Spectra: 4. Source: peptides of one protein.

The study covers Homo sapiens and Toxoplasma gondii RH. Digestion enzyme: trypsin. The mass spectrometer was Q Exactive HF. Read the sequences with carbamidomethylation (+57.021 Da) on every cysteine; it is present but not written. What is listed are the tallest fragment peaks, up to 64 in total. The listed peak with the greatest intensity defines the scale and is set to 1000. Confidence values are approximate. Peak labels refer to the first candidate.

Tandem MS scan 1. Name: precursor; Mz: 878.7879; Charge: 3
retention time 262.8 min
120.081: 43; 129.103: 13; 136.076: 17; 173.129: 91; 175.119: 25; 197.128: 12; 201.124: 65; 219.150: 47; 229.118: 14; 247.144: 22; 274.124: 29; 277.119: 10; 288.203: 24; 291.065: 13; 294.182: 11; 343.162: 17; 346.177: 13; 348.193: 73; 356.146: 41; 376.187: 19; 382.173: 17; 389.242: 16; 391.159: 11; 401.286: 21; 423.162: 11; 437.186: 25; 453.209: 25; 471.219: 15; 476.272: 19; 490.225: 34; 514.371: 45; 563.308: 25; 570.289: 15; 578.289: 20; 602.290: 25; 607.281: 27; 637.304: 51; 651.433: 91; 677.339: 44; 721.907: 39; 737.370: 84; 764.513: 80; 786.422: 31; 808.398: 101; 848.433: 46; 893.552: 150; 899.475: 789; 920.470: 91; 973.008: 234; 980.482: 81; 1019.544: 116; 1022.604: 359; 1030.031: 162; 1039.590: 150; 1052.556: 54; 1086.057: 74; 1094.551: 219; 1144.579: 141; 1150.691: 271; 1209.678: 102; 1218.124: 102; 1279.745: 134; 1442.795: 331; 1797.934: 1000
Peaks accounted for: 120.08 = immonium F | 136.08 = immonium Y | 173.13 = a2 | 175.12 = y1 | 201.12 = b2 | 219.15 = int. VF-CO | 229.12 = int. VE | 247.14 = int. VF | 288.20 = y2 | 343.16 = int. VEN | 348.19 = b3 | 356.15 = int. PEE | 376.19 = int. FVE | 391.16 = int. ENF | 401.29 = y3 | 514.37 = y4 | 651.43 = y5 | 721.91 = y11 2+ | 764.51 = y6 | 786.42 = y12 2+ | 893.55 = y7 | 899.48 = y14 2+ | 973.01 = y15 2+ | 1022.60 = y8 | 1030.03 = y16 2+ | 1086.06 = y17-NH3 2+ | 1094.55 = y17 2+ | 1150.69 = y9 | 1279.75 = y10 | 1442.80 = y11 | 1797.93 = y14
Match: TVFVENFPEEYEKEELHLLLR
Reliability: 0.99

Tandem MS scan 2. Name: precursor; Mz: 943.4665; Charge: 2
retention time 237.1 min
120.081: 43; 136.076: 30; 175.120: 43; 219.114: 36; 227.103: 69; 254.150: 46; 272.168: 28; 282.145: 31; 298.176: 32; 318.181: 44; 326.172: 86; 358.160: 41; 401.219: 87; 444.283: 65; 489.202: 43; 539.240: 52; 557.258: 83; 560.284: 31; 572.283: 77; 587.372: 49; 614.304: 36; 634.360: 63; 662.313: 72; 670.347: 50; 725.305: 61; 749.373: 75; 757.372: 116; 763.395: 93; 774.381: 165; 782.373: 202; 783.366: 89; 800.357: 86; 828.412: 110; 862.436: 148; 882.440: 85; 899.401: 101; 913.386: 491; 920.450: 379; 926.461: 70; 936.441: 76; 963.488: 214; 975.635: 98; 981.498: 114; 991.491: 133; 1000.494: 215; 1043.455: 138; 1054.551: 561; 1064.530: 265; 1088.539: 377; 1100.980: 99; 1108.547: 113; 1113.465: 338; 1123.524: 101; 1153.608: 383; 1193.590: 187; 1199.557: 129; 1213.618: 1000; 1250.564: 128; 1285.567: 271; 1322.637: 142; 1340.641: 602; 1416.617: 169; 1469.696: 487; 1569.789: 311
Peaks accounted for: 120.08 = immonium F | 175.12 = y1 | 219.11 = b2 | 318.18 = b3 | 634.36 = y5 | 662.31 = y11-NH3 2+ | 763.40 = y6 | 963.49 = y8 | 1064.53 = y9 | 1123.52 = b10 | 1193.59 = y10 | 1322.64 = y11-H2O | 1340.64 = y11 | 1469.70 = y12
Match: FAVVEFETAEEAQFLR
Reliability: 0.90

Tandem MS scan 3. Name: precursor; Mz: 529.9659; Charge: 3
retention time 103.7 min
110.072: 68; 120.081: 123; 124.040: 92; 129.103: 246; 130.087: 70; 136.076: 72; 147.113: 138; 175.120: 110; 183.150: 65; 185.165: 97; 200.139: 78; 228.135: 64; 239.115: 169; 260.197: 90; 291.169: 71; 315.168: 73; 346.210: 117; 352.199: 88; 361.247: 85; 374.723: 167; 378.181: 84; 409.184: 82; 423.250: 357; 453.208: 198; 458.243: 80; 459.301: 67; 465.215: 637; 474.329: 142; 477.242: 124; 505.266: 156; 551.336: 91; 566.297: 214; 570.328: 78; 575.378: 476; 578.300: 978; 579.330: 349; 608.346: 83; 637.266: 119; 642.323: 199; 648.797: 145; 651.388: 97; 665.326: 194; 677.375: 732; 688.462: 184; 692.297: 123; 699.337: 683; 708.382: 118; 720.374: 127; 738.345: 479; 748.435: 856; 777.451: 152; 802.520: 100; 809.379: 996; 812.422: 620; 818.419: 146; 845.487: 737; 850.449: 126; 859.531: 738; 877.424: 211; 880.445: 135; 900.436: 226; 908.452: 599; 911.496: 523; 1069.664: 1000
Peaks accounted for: 129.10 = y1-H2O | 130.09 = y1-NH3 | 147.11 = y1 | 260.20 = y2 | 361.25 = y3 | 474.33 = y4 | 575.38 = y5 | 688.46 = y6 | 859.53 = y8 | 1069.66 = y10
Match: GM(+15.99)DAKPIGNLTLTIK
Reliability: 0.99

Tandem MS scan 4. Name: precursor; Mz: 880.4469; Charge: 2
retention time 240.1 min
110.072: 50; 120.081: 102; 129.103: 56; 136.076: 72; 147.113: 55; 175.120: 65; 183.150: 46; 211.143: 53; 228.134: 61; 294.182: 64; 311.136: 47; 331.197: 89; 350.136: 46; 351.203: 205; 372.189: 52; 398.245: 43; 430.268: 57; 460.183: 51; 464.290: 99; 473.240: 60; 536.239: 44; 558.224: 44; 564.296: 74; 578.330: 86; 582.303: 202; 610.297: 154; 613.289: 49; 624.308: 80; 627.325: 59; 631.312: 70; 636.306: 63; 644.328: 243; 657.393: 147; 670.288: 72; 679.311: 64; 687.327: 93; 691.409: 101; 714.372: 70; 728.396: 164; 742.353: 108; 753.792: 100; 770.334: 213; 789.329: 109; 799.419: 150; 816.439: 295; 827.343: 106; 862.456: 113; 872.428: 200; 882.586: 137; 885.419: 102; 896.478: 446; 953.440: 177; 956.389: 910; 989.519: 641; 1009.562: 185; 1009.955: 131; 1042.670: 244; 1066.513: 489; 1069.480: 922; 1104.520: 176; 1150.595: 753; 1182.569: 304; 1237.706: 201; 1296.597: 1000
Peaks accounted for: 110.07 = immonium H | 120.08 = immonium F | 129.10 = y1-H2O | 147.11 = y1 | 228.13 = int. LN | 294.18 = y2 | 351.20 = y3 | 372.19 = b3 | 460.18 = int. CGEI | 464.29 = y4 | 473.24 = b4 | 578.33 = y5 | 582.30 = a5 | 610.30 = b5 | 644.33 = y11 2+ | 691.41 = y6 | 770.33 = b6 | 827.34 = b7 | 956.39 = b8 | 1069.48 = b9 | 1150.60 = y10 | 1182.57 = b10 | 1296.60 = b11
Match: (-17.03)-QIFTHCGEILNIGFK
Reliability: 0.99

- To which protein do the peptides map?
  RNA binding protein, putative (BN1205_013140, B9PYD2, Toxoplasma gondii).

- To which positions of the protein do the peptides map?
  QIFTHCGEILNIGFK (39-53), TVFVENFPEEYEKEELHLLLR (277-297), FAVVEFETAEEAQFLR (317-332), GMDAKPIGNLTLTIK (333-347).

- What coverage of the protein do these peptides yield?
  In residues: 67 of 1151, or 6%.